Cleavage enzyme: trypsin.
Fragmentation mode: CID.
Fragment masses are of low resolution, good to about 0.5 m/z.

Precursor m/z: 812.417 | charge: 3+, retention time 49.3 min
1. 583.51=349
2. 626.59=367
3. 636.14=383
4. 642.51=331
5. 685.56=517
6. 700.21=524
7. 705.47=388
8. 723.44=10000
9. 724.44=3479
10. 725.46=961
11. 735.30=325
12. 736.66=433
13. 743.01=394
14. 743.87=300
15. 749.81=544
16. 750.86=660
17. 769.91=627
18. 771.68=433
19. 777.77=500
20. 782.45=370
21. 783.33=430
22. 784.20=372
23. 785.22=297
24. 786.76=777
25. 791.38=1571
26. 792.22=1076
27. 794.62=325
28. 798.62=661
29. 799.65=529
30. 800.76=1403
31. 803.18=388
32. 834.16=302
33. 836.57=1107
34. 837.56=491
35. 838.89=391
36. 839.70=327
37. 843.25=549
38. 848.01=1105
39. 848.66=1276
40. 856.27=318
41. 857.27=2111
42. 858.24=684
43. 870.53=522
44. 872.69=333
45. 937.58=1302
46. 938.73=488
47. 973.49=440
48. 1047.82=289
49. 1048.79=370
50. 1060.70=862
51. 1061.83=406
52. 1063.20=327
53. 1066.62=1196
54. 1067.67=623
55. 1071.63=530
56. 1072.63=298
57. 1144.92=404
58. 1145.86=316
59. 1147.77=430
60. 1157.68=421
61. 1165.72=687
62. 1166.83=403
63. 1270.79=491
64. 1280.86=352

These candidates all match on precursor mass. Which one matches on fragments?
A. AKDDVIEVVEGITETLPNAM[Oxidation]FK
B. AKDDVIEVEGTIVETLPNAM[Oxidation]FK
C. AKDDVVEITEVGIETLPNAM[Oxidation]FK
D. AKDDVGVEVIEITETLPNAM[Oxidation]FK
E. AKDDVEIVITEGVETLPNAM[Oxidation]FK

Candidate B.

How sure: very high, 99%
Peak labels:
723.44,y6
724.44,y6 isotope
857.27,b16++
791.38,b15-H2O++
800.76,b15++
937.58,y8
1066.62,y9
836.57,y7
848.01,b16-H2O++
1165.72,y10
1067.67,y9 isotope
1071.63,b20++
870.53,b8
837.56,y7 isotope
1270.79,b12
938.73,y8 isotope
1157.68,b11
1166.83,y10 isotope
642.51,b6